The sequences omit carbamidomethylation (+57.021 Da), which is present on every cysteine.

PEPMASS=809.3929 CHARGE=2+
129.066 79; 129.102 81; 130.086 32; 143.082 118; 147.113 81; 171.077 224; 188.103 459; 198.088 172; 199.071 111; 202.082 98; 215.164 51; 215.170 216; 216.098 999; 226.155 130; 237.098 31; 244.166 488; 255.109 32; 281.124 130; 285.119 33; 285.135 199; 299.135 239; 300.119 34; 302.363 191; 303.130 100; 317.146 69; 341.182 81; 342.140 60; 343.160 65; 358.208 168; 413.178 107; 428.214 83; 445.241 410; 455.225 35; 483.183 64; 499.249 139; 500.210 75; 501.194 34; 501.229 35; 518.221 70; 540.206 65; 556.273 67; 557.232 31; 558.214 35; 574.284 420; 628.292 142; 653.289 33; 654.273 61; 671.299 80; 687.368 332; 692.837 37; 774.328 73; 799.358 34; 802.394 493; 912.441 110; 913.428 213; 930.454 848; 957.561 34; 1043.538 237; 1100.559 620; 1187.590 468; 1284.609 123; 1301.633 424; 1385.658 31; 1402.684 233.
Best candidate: NTTNSGIQDIESNPK - 99%
Modifications: none
Formula: C65H108N20O28
Matched intensity: 81%
Precursor neutral mass: 1616.771 Da
Residues the ladder does not order: N1-T2
Explained peaks: 147.113 -> y1+, 244.166 -> y2+, 358.208 -> y3+, 445.241 -> y4+, 574.284 -> y5+, 687.368 -> y6+, 802.394 -> y7+, 930.454 -> y8+, 1043.538 -> y9+, 1100.559 -> y10+, 1187.590 -> y11+, 1301.633 -> y12+, 1402.684 -> y13+, 216.098 -> b2+, 317.146 -> b3+, 518.221 -> b5+, 129.102 -> y1-H2O+, 130.086 -> y1-NH3+, 226.155 -> y2-H2O+, 341.182 -> y3-NH3+, 428.214 -> y4-NH3+, 556.273 -> y5-H2O+, 912.441 -> y8-H2O+, 913.428 -> y8-NH3+, 1284.609 -> y12-NH3+, 1385.658 -> y13-NH3+, 692.837 -> y13-H2O++, 198.088 -> b2-H2O+, 199.071 -> b2-NH3+, 299.135 -> b3-H2O+, 300.119 -> b3-NH3+, 413.178 -> b4-H2O+, 500.210 -> b5-H2O+, 501.194 -> b5-NH3+, 557.232 -> b6-H2O+, 558.214 -> b6-NH3+, 671.299 -> b7-NH3+, 799.358 -> b8-NH3+, 188.103 -> a2+, 202.082 -> internal-NS, 285.119 -> internal-TNS-H2O, 303.130 -> internal-TNS

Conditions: The analysed material came from Legionella pneumophila. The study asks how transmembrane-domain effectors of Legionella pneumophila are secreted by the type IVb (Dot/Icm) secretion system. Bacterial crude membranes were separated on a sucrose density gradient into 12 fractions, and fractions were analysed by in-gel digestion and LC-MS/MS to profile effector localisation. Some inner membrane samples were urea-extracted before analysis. Enzyme used for proteolysis: trypsin. Fragmentation was carried out by HCD, with Q Exactive as the instrument.